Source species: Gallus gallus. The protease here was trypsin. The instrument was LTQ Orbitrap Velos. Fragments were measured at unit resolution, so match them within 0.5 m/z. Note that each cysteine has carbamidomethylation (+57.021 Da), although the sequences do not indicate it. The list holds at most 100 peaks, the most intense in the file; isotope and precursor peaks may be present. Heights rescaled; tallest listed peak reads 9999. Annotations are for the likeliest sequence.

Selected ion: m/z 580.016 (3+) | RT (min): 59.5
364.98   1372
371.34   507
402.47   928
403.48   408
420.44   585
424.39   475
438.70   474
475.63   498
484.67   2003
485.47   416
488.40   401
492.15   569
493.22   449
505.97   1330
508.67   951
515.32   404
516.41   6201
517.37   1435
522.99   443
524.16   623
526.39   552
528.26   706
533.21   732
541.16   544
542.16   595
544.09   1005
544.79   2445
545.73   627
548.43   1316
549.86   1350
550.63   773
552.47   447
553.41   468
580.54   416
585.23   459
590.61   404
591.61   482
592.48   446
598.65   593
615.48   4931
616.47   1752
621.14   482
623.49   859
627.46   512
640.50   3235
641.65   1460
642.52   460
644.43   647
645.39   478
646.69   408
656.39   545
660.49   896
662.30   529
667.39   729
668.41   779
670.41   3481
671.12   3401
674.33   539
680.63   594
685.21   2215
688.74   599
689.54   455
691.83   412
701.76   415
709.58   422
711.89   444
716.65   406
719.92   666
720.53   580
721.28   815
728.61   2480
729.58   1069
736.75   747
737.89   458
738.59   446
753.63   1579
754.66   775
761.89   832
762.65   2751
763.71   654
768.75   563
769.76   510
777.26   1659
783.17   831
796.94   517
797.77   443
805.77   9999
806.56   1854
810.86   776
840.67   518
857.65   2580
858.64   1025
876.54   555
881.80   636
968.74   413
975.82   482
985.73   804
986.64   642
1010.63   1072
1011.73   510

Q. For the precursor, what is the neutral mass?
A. Computed: 1737.026 Da. Method: (m/z − 1.00728) × 3.

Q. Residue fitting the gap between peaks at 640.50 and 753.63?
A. The residue mass of leucine or isoleucine (L/I) is 113.08, which matches the gap of 113.13.

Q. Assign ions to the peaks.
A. y_3 +KVR (402.47), y_4 +N (516.41), y_5 +V (615.48), y_6 +L (728.61), y_6²⁺ (364.98), y_7 +E (857.65), y_8 +Q (985.73), y_9²⁺ +L (549.86), y_12²⁺ +GLA (670.41), y_14²⁺ +NV (777.26), y_15²⁺ +G (805.77), b_7 (640.50), b_8 +L (753.63), b_10 +QE (1010.63), b_10²⁺ (505.97), b_7-NH3 (623.49), y_4 isotope (517.37), y_5 isotope (616.47), b_7 isotope (641.65), y_6 isotope (729.58), b_8 isotope (754.66), y_7 isotope (858.64), y_8 isotope (986.64), b_10 isotope (1011.73)

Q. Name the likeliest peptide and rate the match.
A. KGNVGLALQELVNKVR
Assignment confidence: very strong, 99%
Also possible: nothing close